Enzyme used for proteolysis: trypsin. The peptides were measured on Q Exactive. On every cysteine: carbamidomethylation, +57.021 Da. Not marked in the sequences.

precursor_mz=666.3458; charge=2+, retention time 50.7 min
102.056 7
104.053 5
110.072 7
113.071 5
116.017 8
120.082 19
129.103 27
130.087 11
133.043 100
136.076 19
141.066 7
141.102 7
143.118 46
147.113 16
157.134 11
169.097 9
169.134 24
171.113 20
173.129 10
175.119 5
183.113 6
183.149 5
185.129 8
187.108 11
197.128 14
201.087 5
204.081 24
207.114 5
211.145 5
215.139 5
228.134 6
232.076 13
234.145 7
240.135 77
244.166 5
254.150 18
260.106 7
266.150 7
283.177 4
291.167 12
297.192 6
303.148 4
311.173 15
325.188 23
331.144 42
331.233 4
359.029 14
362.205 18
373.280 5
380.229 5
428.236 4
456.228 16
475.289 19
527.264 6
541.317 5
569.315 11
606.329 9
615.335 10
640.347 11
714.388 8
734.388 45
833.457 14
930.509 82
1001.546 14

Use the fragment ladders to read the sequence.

For the precursor at m/z 666.3458 in charge state 2+, the neutral mass is 1330.677 Da.

y ions: C-terminus first, starting mass water plus a proton (19.018):
y1 147.113: +128.095 = K
y2 234.145: +87.032 = S
y3 291.167: +57.022 = G
y4 362.205: +71.038 = A
y5 475.289: +113.084 = L/I
y6 606.329: +131.040 = M
y(n) 734.388: +128.059 = possibly Q, or A + G (order not shown)
y(n) 833.457: +99.069 = V
y(n) 930.509: +97.052 = P
y(n) 1001.546: +71.037 = A
Delta (MH+ - last y): 330.14 = an unassigned stretch

b-ion series, N-terminus onward, starting at 1.007 (a proton):
b2 171.113: +170.106 = possibly A + V, or G + L/I (order not shown)
b3 331.144: +160.031 = C(+57.02)

The steps fix <gap 170.106>CAPV<gap 128.059>MLAGSK, where a mass stands for residues that they leave open. L = Leu or Ile.

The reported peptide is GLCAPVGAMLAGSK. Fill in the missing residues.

170.106 = GL (calculated 170.106)
128.059 = GA (calculated 128.059)
The whole peptide comes to 1330.674 Da, against 1330.677 measured.

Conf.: near certain
Fragment assignments:
133.043 immonium C(cam)
930.509 y(10)
143.118 a(2)
734.388 y(8)
331.144 b(3)
129.103 y(1)-H2O
325.188 int APVG
171.113 b(2)
475.289 y(5)
254.150 int PVG
362.205 y(4)
147.113 y(1)
456.228 int PVGAM
833.457 y(9)
1001.546 y(11)
291.167 y(3)
569.315 int PVGAML
130.087 y(1)-NH3
606.329 y(6)
234.145 y(2)
260.106 int GAM
228.134 int VGA
104.053 immonium M
303.148 a(3)